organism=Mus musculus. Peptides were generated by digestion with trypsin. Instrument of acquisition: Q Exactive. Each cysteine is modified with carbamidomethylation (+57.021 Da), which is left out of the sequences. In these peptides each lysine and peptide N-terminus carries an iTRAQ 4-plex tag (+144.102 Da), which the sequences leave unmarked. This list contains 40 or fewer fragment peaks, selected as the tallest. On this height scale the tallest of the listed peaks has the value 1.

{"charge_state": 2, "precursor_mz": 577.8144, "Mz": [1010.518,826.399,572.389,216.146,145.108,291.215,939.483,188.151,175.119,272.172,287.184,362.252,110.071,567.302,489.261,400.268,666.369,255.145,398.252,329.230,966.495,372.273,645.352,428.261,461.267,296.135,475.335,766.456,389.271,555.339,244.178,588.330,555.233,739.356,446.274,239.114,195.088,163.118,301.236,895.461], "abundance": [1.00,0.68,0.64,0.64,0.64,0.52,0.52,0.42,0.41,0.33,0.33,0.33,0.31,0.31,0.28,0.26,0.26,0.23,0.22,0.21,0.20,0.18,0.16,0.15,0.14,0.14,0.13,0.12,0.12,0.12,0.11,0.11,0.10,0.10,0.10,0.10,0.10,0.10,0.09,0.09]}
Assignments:
175.119	y1
272.172	y2
567.302	y5
666.369	y6
826.399	y7
939.483	y8
216.146	b1
329.230	b2
489.261	b3
588.330	b4
645.352	b5
255.145	y2-17
188.151	a1
301.236	a2
461.267	a3
195.088	internal-GH
239.114	internal-HT
296.135	internal-GHT
110.071	H immonium
145.108	tag ion
What it could be:
* AICVGHTPR [secure]
Modified residues: only the fixed ones
Chemical formula: C46[13C]3H83N16[15N]O13S
Precursor error: -0.5 ppm
Explained intensity: 55%
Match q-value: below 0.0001
Protein: Profilin-3 (Pfn3, Q9DAD6)
Location: 97-105